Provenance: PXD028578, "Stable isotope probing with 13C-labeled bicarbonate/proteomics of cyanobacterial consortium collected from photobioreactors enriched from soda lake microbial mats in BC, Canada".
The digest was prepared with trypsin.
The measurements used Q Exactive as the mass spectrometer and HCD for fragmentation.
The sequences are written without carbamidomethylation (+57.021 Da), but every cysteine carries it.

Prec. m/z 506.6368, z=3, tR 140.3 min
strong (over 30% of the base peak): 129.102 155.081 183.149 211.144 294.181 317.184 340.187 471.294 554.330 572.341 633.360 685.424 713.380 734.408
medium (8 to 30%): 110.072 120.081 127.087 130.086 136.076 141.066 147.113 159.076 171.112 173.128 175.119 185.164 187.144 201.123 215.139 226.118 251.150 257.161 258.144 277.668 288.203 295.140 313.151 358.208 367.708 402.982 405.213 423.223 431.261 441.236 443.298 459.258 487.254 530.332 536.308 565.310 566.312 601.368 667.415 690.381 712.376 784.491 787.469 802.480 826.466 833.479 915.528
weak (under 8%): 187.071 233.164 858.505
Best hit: KGTAITLVTPLEFK, confident, 99%
Chemical formula: C71H120N16O20; Intensity explained: 65%; Bond coverage: 10 of 13; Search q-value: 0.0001; Measured neutral mass: 1516.889 Da
Ion assignments: F immonium = 120.08 | y1-H2O = 129.10 | y1-NH3 = 130.09 | internal GT-H2O = 141.07 | y1 = 147.11 | internal GT = 159.08 | internal VT-CO = 173.13 | internal PL-CO = 183.15 | internal IT-CO = 187.14 | internal VT = 201.12 | internal PL = 211.14 | internal IT = 215.14 | b6-H2O²⁺ = 277.67 | y2 = 294.18 | y5²⁺ = 317.18 | internal PLE = 340.19 | b4 = 358.21 | y6²⁺ = 367.71 | y3-H2O = 405.21 | y3 = 423.22 | internal TPLE = 441.24 | a5 = 443.30 | b5 = 471.29 | internal PLEF = 487.25 | y4 = 536.31 | b6-H2O = 554.33 | b6 = 572.34 | y5 = 633.36 | b7-H2O = 667.42 | b7 = 685.42 | y6 = 734.41 | b8 = 784.49 | y7 = 833.48